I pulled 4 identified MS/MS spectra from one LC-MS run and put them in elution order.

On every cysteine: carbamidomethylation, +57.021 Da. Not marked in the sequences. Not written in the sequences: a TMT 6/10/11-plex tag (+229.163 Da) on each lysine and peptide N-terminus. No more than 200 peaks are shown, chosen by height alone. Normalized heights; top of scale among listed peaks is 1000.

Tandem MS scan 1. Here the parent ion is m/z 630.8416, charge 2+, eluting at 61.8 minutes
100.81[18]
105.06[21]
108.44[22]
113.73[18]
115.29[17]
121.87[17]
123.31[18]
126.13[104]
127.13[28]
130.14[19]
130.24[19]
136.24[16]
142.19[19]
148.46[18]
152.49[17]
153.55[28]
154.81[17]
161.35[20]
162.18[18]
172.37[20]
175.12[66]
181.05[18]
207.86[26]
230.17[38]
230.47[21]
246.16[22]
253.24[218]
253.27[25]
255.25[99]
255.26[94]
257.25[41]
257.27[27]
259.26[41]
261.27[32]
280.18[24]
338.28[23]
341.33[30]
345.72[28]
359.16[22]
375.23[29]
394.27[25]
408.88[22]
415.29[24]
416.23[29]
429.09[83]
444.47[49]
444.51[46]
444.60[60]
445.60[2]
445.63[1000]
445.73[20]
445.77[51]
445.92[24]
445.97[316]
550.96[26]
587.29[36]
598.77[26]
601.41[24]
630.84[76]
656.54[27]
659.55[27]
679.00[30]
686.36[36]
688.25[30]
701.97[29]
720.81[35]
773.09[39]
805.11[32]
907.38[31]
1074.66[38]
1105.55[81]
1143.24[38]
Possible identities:
* GEGNVAESIR: 0.90
Monoisotopic mass: 1259.6673 Da
Bonds covered: 5 of 9
Protein match: UDP-glucose 4-epimerase (A0A3Q2FNY4)
Observed mass: 1259.669 Da
Assignments: 126.13 -> tag reporter; 127.13 -> tag reporter; 130.14 -> tag reporter; 175.12 -> y1; 230.17 -> tag ion; 375.23 -> y3; 416.23 -> b2; 587.29 -> b4; 630.84 -> precursor 2+; 686.36 -> b5

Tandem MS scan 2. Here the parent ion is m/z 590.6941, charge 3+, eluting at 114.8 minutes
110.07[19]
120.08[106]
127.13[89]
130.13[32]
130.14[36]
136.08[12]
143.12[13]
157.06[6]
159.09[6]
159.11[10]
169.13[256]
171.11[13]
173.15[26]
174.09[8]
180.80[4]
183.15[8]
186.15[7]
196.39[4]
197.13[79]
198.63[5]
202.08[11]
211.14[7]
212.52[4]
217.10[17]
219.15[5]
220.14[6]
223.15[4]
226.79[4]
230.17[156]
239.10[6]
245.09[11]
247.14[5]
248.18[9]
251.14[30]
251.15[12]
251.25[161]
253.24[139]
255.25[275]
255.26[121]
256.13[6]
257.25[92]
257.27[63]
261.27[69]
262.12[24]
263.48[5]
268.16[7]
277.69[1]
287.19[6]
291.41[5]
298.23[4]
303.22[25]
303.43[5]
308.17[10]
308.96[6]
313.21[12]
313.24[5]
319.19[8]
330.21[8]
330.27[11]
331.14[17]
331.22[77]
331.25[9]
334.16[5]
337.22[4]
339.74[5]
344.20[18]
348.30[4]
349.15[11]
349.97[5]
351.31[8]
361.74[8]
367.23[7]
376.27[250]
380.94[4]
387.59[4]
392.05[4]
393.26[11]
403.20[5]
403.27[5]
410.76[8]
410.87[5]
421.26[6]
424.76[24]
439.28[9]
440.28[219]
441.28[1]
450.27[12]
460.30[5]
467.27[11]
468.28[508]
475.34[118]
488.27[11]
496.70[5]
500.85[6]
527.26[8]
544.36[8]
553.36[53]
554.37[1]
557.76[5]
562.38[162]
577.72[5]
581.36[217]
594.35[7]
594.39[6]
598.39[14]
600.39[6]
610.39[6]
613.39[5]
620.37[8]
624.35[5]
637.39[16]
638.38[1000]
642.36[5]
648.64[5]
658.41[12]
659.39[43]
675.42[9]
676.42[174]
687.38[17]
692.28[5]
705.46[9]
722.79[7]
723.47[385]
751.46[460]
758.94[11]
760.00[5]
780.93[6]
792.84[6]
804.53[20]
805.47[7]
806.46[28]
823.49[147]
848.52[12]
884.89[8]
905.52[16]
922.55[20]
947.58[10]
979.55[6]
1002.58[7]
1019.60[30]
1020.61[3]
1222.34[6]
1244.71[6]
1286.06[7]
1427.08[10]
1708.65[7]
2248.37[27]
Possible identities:
* THLGLPVFNSVK: 0.99
Monoisotopic mass: 1769.0605 Da
Bonds covered: 11 of 11
Protein match: Succinate--CoA ligase [ADP/GDP-forming] subunit alpha, mitochondrial (SUCLG1, A0A3Q2CYA6)
Observed mass: 1769.060 Da
Assignments: 110.07 -> imm(H); 120.08 -> imm(F); 127.13 -> tag reporter; 130.13 -> tag reporter; 130.14 -> tag reporter; 143.12 -> internal LG-CO; 169.13 -> internal PV-CO; 171.11 -> internal LG; 174.09 -> internal NS-CO; 183.15 -> internal LP-CO; 197.13 -> internal PV; 202.08 -> internal NS; 211.14 -> internal LP; 219.15 -> internal VF-CO; 223.15 -> internal HL-CO; 230.17 -> tag ion; 247.14 -> internal VF; 251.15 -> internal HL; 262.12 -> internal FN; 268.16 -> internal GLP; 303.22 -> a1; 308.17 -> internal HLG; 331.14 -> internal FNS-H2O; 331.22 -> b1; 344.20 -> internal PVF; 349.15 -> internal FNS; 367.23 -> b5-H2O 2+; 376.27 -> y1; 421.26 -> internal HLGL; 424.76 -> b6 2+; 440.28 -> a2; 441.28 -> a2 13C; 450.27 -> b2-H2O; 468.28 -> b2; 475.34 -> y2; 544.36 -> y3-H2O; 553.36 -> a3; 554.37 -> a3 13C; 562.38 -> y3; 581.36 -> b3; 610.39 -> a4; 620.37 -> b4-H2O; 638.38 -> b4; 658.41 -> y4-H2O; 659.39 -> y4-NH3; 676.42 -> y4; 723.47 -> a5; 751.46 -> b5; 805.47 -> y5-H2O; 806.46 -> y5-NH3; 823.49 -> y5; 848.52 -> b6; 905.52 -> y6-NH3; 922.55 -> y6; 947.58 -> b7; 1002.58 -> y7-NH3; 1019.60 -> y7; 1020.61 -> y7 13C

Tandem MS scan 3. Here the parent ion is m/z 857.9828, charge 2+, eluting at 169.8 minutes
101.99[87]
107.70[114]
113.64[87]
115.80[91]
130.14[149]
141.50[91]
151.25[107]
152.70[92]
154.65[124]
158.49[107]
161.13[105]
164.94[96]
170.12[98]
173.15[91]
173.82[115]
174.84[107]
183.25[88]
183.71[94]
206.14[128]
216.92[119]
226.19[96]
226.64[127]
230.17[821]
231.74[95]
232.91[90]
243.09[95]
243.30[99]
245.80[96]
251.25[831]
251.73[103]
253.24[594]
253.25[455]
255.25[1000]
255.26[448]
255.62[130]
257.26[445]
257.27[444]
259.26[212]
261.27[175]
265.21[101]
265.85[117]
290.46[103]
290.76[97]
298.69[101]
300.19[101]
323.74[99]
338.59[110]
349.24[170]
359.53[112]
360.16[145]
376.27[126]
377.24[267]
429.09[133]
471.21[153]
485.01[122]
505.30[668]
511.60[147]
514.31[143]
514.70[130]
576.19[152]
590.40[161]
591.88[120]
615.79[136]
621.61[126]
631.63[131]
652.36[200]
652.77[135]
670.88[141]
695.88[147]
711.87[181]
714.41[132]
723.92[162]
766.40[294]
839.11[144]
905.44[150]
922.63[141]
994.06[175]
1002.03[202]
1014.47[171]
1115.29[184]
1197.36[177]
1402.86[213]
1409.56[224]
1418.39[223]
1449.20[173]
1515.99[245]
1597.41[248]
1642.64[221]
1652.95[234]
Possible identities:
* FQFNPFDLTK: 0.90
Monoisotopic mass: 1713.9496 Da
Bonds covered: 6 of 9
Protein match: Catalase (A0A3Q2EEA2)
Observed mass: 1713.951 Da
Assignments: 130.14 -> tag reporter; 230.17 -> tag ion; 349.24 -> a1; 376.27 -> y1; 377.24 -> b1; 505.30 -> b2; 590.40 -> y3; 652.36 -> b3; 766.40 -> b4

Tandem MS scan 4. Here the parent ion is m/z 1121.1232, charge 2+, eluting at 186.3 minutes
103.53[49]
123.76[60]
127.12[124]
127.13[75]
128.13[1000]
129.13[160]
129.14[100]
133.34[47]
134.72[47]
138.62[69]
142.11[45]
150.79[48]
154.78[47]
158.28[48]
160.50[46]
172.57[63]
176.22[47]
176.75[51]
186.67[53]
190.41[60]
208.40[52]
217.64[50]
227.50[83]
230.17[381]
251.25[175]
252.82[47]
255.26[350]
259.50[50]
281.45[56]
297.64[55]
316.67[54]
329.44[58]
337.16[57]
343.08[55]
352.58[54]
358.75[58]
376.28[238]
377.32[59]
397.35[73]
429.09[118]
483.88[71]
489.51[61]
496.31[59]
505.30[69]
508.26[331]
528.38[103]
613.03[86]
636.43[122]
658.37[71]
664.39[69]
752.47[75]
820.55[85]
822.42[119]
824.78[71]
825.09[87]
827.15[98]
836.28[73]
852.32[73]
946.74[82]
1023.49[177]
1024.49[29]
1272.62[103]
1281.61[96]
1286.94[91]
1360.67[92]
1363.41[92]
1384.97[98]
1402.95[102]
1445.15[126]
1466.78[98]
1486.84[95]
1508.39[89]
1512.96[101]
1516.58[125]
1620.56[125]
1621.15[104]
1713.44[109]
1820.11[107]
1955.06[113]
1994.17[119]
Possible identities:
* YDLSNNSPLGMALFLK: 0.90
Monoisotopic mass: 2240.2281 Da
Bonds covered: 6 of 15
Observed mass: 2240.232 Da
Assignments: 127.12 -> tag reporter; 127.13 -> tag reporter; 128.13 -> tag reporter; 129.13 -> tag reporter; 129.14 -> tag reporter; 230.17 -> tag ion; 376.28 -> y1; 508.26 -> b2; 636.43 -> y3; 820.55 -> y5; 822.42 -> b5; 1023.49 -> b7; 1024.49 -> b7 13C

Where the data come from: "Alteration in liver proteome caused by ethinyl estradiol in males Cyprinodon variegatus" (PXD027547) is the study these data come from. The sample is from Cyprinodon variegatus. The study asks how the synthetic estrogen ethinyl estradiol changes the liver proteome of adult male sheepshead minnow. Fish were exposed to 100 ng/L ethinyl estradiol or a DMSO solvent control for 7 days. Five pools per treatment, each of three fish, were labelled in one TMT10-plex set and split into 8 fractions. Sample conditions: run type: fraction series; material: liver; sex: male; TMT mix: 5 ethinyl estradiol 100 ng/L pools and 5 solvent control (DMSO) pools; time: 7 days exposure. Enzyme used for proteolysis: trypsin. Acquired on LTQ Orbitrap Elite.